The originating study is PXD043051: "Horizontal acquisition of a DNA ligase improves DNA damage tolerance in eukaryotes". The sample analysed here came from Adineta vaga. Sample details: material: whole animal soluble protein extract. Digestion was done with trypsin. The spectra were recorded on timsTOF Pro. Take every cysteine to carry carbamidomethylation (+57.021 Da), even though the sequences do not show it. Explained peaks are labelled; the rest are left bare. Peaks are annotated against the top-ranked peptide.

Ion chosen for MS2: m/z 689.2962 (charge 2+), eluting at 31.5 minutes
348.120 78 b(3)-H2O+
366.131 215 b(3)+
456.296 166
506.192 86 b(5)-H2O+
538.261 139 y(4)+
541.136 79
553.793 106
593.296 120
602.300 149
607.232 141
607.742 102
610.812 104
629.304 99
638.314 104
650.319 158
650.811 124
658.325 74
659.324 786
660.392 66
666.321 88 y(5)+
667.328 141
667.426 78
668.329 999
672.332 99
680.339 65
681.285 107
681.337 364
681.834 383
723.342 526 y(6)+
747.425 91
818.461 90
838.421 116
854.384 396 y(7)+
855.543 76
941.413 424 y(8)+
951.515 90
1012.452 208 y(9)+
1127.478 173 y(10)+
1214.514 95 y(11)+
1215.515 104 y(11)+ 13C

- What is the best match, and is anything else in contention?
  YSDASMGQFSER
Confidence: 0.99
Lower-ranked matches: n/a

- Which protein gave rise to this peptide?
  Ribosome biogenesis regulatory protein (BJG266_LOCUS42153, A0A815RTR1, Adineta steineri), residues 226 to 237; number of other genes with the same peptide: 1.

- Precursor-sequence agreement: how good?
  The calculated m/z comes out at 689.2906, for an error of +8.1 ppm.

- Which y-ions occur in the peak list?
  y4, y5, y6, y7, y8, y9, y10 and y11.

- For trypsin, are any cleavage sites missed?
  No.